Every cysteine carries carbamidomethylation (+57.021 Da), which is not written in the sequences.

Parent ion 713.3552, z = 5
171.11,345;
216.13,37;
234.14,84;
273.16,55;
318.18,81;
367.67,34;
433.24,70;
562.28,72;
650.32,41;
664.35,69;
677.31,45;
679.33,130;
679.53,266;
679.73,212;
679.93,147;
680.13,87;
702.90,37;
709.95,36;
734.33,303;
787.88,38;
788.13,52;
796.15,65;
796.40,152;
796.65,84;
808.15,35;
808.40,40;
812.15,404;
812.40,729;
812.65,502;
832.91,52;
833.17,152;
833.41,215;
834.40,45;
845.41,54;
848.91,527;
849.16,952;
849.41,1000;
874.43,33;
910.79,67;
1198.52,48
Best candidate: AVFPSIVGRPRHQGVM[Oxidation]VGM[Oxidation]GQKDSYVGDEAQSK
Chance of being right: 0.90
Not ruled out: none found
PTMs: oxidation on M16 and oxidation on M19
Chemical formula: C152H244N46O49S2
Theoretical neutral mass: 3561.7457 Da
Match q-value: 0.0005
Observed mass: 3561.740 Da
Stretches of unproven order: A1-V2, P4-K22, D23-Y25, A30-Q31, S32-K33
Marked peaks: b2 171.11, y7 734.33, y31^5 M+1 679.53, y31^5 M+2 679.73, y31^5 M+3 679.93, y31^5 679.33, y2 234.14, b3 318.18, y5 562.28, y4 433.24, b25^3 910.79, y11 1198.52, y6 677.31, y2-H2O 216.13, p-NH3^5 709.95, y7^2 367.67

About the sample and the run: Digested with trypsin. Acquired with HCD fragmentation.